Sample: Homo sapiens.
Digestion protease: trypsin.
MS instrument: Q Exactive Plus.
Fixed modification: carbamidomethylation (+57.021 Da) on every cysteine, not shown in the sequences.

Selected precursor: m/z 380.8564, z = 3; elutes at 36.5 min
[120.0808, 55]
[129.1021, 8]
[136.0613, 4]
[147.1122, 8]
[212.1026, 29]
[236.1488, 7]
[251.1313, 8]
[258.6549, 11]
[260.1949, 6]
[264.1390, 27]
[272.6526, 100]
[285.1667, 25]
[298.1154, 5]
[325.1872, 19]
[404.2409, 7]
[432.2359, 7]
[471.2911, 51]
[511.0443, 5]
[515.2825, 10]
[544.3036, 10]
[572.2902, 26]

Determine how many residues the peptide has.
A total of 9 residues.

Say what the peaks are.
147.1122,y_1 +K
260.1949,y_2 +L
471.2911,y_4 +PN
236.1488,y_4^2
285.1667,b_2 +RQ
432.2359,b_3 +F
129.1021,y_1-H2O
251.1313,b_4-H3PO4^2
572.2902,b_5-H3PO4
404.2409,a_3
212.1026,int(PN)
325.1872,int(PNL)
120.0808,F immonium

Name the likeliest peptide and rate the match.
RQFS[Phospho]APNLK
Chance of being right: 0.99

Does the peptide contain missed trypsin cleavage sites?
1; cleavage was missed after R1.